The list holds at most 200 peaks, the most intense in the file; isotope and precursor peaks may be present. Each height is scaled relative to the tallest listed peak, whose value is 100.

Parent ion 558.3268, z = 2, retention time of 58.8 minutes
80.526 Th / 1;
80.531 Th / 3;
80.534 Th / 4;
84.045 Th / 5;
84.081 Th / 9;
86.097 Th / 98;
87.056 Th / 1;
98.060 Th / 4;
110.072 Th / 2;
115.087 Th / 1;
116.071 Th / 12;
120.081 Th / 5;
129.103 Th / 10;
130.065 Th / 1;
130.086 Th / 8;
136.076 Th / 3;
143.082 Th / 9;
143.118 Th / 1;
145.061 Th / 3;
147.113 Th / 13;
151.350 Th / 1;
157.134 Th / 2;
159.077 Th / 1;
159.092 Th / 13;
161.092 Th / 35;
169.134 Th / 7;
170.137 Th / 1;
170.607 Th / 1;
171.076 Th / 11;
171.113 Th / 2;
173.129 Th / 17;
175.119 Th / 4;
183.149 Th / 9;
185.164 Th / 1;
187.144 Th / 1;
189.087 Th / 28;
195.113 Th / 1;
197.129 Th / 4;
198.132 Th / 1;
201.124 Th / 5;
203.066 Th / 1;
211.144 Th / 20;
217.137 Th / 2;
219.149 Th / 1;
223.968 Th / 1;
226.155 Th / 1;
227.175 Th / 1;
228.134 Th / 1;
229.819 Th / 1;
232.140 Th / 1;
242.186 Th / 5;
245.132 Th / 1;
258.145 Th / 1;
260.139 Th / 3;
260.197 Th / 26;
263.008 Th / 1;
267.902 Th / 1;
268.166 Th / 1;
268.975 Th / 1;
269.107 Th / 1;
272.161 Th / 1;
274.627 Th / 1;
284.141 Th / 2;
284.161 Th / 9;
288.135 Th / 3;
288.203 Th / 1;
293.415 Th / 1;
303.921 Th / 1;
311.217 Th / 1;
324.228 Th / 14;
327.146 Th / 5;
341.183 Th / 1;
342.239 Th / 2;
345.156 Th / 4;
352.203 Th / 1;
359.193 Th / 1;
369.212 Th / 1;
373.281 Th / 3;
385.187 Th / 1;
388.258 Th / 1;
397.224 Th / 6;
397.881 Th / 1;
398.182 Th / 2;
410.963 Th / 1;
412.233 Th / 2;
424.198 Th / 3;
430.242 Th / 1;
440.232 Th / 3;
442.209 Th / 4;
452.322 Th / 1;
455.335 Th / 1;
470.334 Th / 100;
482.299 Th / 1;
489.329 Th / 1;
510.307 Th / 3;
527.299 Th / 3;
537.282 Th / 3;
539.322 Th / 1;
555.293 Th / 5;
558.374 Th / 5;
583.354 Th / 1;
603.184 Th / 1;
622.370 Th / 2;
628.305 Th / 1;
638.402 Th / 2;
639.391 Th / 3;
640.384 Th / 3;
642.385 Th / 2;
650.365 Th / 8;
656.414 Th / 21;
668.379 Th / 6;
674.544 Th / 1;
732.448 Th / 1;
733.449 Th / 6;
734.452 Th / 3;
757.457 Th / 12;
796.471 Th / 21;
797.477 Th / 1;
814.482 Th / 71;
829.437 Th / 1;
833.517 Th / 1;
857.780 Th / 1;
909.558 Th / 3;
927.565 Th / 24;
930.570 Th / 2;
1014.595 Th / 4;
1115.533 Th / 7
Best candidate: TSLGTWPILK, secure, 99%
Modifications: none
Chemical formula: C53H86N12O14
Theoretical neutral mass: 1114.6386 Da
Bonds covered: 9 of 9
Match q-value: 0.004
Specificity: one end was not made by the enzyme
Assigned peaks: 84.081 imm(K-NH3) | 86.097 imm(L/I) | 129.103 y1-H2O | 130.086 y1-NH3 | 143.118 internal-LG-CO | 147.113 y1 | 159.077 internal-GT | 159.092 imm(W) | 161.092 a2 | 171.076 b2-H2O | 171.113 internal-LG | 173.129 internal-SL-CO | 183.149 internal-PI-CO | 189.087 b2 | 201.124 internal-SL | 211.144 internal-PI | 227.175 internal-IL | 242.186 y2-H2O | 258.145 internal-SLG | 260.139 internal-TW-CO | 260.197 y2 | 272.161 internal-LGT | 284.141 internal-WP | 284.161 b3-H2O | 288.135 internal-TW | 324.228 internal-PIL | 327.146 internal-GTW-H2O | 341.183 b4-H2O | 345.156 internal-GTW | 359.193 b4 | 373.281 y3 | 385.187 internal-TWP | 397.224 internal-WPI | 442.209 internal-GTWP | 452.322 y4-H2O | 470.334 y4 | 510.307 internal-WPIL | 628.305 b6-H2O | 639.391 y5-NH3 | 656.414 y5 | 757.457 y6 | 796.471 y7-H2O | 797.477 y7-H2O isotope | 814.482 y7 | 909.558 y8-H2O | 927.565 y8 | 1014.595 y9

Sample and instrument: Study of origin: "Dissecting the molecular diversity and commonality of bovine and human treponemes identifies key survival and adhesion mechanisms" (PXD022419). Conditions of this sample: organism: Treponema phagedenis; material: cell pellet. Proteins were cut into peptides with trypsin. The experiment used Q Exactive as its mass spectrometer.